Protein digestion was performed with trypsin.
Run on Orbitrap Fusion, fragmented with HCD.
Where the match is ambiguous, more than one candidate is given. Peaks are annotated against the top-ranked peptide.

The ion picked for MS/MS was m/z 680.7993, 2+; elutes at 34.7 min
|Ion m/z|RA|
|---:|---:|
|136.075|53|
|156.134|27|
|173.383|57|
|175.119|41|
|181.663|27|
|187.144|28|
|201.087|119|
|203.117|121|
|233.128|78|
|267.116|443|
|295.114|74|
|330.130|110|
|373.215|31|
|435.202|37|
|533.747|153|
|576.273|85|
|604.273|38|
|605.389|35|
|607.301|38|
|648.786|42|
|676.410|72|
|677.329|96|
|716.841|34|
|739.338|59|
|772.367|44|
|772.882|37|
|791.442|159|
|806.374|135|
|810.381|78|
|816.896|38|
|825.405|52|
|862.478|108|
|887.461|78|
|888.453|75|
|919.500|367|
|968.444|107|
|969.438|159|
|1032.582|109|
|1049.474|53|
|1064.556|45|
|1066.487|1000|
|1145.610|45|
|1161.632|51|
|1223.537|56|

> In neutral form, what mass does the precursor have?
1359.584 Da, which is the difference m/z − 1.00728 multiplied by 2.

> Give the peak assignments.
136.075 imm(Y), 175.119 y1, 267.116 a2, 295.114 b2, 435.202 y3, 533.747 y8^2+, 677.329 y5, 806.374 y6, 969.438 y7, 1066.487 y8

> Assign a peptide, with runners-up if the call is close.
1. M[Oxidation]FPYELEMER, 99%

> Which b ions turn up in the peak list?
b2.

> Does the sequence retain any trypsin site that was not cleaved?
No, none.